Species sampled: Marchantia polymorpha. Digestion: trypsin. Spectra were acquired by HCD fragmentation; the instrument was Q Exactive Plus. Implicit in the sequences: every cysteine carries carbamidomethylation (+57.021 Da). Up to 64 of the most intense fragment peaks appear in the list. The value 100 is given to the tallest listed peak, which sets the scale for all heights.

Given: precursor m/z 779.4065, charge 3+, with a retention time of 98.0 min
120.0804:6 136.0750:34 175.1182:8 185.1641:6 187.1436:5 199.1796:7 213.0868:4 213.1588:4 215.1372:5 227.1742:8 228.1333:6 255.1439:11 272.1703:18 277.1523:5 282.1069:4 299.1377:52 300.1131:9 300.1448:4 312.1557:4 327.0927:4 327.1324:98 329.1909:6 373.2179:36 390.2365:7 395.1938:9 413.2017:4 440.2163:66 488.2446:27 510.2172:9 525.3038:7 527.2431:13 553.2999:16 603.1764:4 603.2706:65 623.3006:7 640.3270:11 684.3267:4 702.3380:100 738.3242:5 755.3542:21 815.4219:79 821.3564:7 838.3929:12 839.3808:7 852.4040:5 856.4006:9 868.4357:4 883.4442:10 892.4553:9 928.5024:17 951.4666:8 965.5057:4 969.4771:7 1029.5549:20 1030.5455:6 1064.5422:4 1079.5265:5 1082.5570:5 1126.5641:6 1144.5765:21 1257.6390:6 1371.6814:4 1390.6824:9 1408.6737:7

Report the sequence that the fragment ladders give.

Precursor m/z 779.4065, charge 3+, neutral mass 2335.198 Da.

Stepping through the y ions from the C-terminus, beginning from water plus a proton (19.018):
y1 175.1182: +156.1004 = R
y2 272.1703: +97.0521 = P
y3 373.2179: +101.0476 = T
y4 488.2446: +115.0267 = D
y5 603.2706: +115.0260 = D
y6 702.3380: +99.0674 = V
y7 815.4219: +113.0839 = L/I
y8 928.5024: +113.0805 = L/I
y9 1029.5549: +101.0525 = T
y10 1144.5765: +115.0216 = D
From the last y ion to the whole peptide (MH+): 1191.63 = an unresolved gap

b ions, from the N-terminus, starting at a proton (1.007):
b2 327.1324: +326.1251 = tentatively Y + Y
b3 440.2163: +113.0839 = L/I
b4 553.2999: +113.0836 = L/I
b 852.4040: +299.1041 = an unresolved gap
b 1079.5265: +227.1225 = possibly A + R, or L/I + N, or Q + V (order not shown)

Across the two ladders, b 1079.5265 to the complement of y 1144.5765: 113.11 = L/I

Reading, N- to C-terminus: (326.1251 Da)LL(299.1041 Da)(227.1225 Da)LDTLLVDDTPR (unresolved stretches are given as masses). Each L may be isoleucine.

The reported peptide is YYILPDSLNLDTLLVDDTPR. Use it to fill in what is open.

326.1251 Da is YY, whose residues add up to 326.127.
299.1041 Da is PDS, whose residues add up to 299.112.
227.1225 Da is LN, whose residues add up to 227.127.
The whole peptide comes to 2335.195 Da, against 2335.198 measured.

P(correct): 0.99
What each peak is:
175.1182,y1
272.1703,y2
373.2179,y3
488.2446,y4
603.2706,y5
702.3380,y6
815.4219,y7
928.5024,y8
1029.5549,y9
1144.5765,y10
892.4553,y16++
327.1324,b2
440.2163,b3
553.2999,b4
852.4040,b7
1079.5265,b9
255.1439,y2-NH3
684.3267,y6-H2O
1126.5641,y10-H2O
883.4442,y16-H2O++
1390.6824,b12-H2O
299.1377,a2
525.3038,a4
185.1641,LV-CO internal
187.1436,TL-CO internal
199.1796,IL-CO internal
213.0868,PD internal
213.1588,LV internal
215.1372,TL internal
227.1742,IL internal
228.1333,LN internal
277.1523,YI internal
390.2365,YIL internal
413.2017,LPDS internal
527.2431,PDSLN internal
640.3270,PDSLNL internal
136.0750,imm. Y